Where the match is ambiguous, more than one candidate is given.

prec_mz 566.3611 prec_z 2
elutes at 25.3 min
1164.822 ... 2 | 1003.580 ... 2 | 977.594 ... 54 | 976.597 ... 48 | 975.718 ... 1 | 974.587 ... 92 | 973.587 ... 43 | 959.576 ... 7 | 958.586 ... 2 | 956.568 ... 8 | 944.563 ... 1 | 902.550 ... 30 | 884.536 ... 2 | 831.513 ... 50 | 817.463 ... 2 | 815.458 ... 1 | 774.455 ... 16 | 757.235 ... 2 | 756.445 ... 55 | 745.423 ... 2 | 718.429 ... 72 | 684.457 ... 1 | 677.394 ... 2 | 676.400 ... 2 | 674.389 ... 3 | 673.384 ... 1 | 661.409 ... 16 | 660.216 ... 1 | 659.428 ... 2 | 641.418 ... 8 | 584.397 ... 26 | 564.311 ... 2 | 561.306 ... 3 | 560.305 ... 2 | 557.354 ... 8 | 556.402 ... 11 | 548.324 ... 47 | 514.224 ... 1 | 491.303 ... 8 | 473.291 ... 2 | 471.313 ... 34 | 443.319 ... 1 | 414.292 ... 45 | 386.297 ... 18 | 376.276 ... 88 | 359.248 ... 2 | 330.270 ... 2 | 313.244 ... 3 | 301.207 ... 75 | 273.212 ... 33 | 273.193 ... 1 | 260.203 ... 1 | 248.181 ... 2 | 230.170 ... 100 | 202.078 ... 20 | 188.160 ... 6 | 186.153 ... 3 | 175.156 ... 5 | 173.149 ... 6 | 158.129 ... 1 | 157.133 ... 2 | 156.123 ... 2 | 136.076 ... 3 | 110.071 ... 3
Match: [TMT6plex]-AIGIGDK[TMT6plex]
Match probability: 99%
Modifications: a TMT 6/10/11-plex tag on the N-terminus and a TMT 6/10/11-plex tag on K7 | Chemical formula: C45[13C]8H92N10[15N]2O14 | Monoisotopic mass: 1130.7065 Da | Precursor mass error: +1.0 ppm | Matched intensity: 64% | Bonds covered: 6 of 6 | Neutral mass: 1130.708 Da | Order not shown by the fragments: none
Annotated peaks:
  230.170 tag ion
  376.276 y1
  301.207 b1
  718.429 y5
  756.445 b6
  831.513 y6
  548.324 y3
  414.292 b2
  471.313 b3
  273.212 a1
  584.397 b4
  386.297 a2
  661.409 y4
  556.402 a4
  641.418 b5
  491.303 y2
  557.354 precursor-18^2
  473.291 y2-18
  359.248 y1-17
  443.319 a3

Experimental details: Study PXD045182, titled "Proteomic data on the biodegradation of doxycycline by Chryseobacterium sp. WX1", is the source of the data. Source species: Chryseobacterium sp. P567. Sample conditions: strain: WX1; material: cells; time: 24 h; medium: doxycycline degradation medium. The peptides come from proteins digested with trypsin. Run on Orbitrap Exploris 480, fragmented with HCD.